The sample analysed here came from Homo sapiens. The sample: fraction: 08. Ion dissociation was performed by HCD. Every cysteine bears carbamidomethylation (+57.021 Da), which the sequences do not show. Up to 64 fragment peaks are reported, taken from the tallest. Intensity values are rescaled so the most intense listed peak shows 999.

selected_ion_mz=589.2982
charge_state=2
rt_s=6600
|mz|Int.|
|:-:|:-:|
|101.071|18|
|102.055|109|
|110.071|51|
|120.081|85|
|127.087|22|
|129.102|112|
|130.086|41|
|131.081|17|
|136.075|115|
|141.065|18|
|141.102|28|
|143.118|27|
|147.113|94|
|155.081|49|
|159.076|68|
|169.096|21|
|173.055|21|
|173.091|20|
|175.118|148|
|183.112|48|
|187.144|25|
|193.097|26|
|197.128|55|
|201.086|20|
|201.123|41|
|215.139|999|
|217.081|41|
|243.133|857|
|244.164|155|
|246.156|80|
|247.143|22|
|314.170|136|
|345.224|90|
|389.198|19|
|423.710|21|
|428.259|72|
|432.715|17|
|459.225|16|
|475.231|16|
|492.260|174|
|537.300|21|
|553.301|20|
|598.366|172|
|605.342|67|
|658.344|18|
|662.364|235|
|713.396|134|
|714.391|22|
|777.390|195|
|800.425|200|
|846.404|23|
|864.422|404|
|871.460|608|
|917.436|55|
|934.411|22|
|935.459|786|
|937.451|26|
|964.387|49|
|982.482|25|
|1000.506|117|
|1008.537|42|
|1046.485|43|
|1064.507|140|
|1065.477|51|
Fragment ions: 175.12 y1 +R; 246.16 y2 +A; 345.22 y3 +V; 492.26 y4 +M[Oxidation]; 605.34 y5 +I; 662.36 y6 +G; 777.39 y7 +D; 389.20 y7++; 864.42 y8 +S; 432.72 y8++; 935.46 y9 +A; 1064.51 y10 +E; 243.13 b2 +LE; 314.17 b3 +A; 428.26 y4-CH4SO; 475.23 y4-NH3; 598.37 y6-CH4SO; 713.40 y7-CH4SO; 800.43 y8-CH4SO; 846.40 y8-H2O; 423.71 y8-H2O++; 871.46 y9-CH4SO; 459.23 y9-H2O++; 1000.51 y10-CH4SO; 1046.49 y10-H2O; 215.14 a2; 131.08 int AS-CO; 141.07 int AS-H2O; 159.08 int AS; 173.06 int DG; 173.09 int EA-CO; 201.09 int EA; 102.06 immonium E
Plausible peptides:
- LEASDGIM[Oxidation]VAR | 99%
Explained intensity: 81% | Protein match: Pyruvate kinase PKM (PKM, P14618)